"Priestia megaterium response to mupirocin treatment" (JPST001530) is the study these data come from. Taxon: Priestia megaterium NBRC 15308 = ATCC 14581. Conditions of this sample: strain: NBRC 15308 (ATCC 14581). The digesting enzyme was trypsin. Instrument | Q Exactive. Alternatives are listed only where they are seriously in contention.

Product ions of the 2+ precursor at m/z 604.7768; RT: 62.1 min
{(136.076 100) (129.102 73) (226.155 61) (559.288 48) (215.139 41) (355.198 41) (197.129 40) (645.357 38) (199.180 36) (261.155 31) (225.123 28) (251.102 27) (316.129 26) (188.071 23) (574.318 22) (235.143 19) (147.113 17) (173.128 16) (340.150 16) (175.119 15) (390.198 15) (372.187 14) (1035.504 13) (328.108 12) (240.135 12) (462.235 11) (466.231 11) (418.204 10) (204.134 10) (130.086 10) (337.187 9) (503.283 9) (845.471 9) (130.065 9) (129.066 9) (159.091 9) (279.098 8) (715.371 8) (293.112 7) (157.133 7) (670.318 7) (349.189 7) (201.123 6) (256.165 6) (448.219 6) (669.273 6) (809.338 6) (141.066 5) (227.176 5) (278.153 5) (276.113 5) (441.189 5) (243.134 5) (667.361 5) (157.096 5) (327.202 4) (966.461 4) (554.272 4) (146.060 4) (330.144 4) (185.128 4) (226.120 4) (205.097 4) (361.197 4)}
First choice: ELDYEPKEW
Est. probability: 99%
Lower-ranked matches: -
Elemental formula: C56H77N11O19 | Bond coverage: 4 of 8 | Protein match: Pseudouridine synthase (BG04_2797, A0A0B6AMM0) | Organism: Priestia megaterium | Precursor neutral mass: 1207.539 Da
Marked peaks: 136.076 Imm-Y, 159.091 Imm-W, 205.097 y1, 215.139 a2, 225.123 b2-H2O, 243.134 b2, 316.129 y2-H2O, 337.187 int. EPK-H2O, 340.150 b3-H2O, 355.198 int. EPK, 462.235 y3, 559.288 y4, 670.318 y5-H2O